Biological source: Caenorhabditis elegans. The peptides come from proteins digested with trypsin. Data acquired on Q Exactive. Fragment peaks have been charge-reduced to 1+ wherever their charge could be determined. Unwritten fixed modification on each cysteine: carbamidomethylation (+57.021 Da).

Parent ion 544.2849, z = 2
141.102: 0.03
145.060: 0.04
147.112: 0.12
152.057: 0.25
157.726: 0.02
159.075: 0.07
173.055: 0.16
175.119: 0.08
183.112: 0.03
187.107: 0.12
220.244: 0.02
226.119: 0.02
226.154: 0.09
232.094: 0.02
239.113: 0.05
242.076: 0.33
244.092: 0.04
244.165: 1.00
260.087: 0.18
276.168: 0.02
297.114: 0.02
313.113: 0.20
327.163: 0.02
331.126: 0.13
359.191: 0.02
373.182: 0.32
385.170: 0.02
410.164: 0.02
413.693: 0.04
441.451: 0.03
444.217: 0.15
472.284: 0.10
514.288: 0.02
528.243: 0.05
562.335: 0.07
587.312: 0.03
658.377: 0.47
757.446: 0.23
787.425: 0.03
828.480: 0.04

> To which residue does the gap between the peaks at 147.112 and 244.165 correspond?
The gap equals 97.053 and corresponds to proline (P), which has a residue mass of 97.053.

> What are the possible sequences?
  DGSAVSVIDPK	firm, 99%

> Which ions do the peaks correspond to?
244.165: y2+ | 658.377: y6+ | 242.076: b3-H2O+ | 757.446: y7+ | 313.113: b4-H2O+ | 260.087: b3+ | 173.055: b2+ | 331.126: b4+ | 187.107: int. VS | 147.112: y1+ | 226.154: y2-H2O+ | 159.075: int. SA | 145.060: a2+ | 828.480: y8+ | 232.094: a3+ | 359.191: y3+

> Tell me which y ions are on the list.
y1, y2, y3, y6, y7 and y8.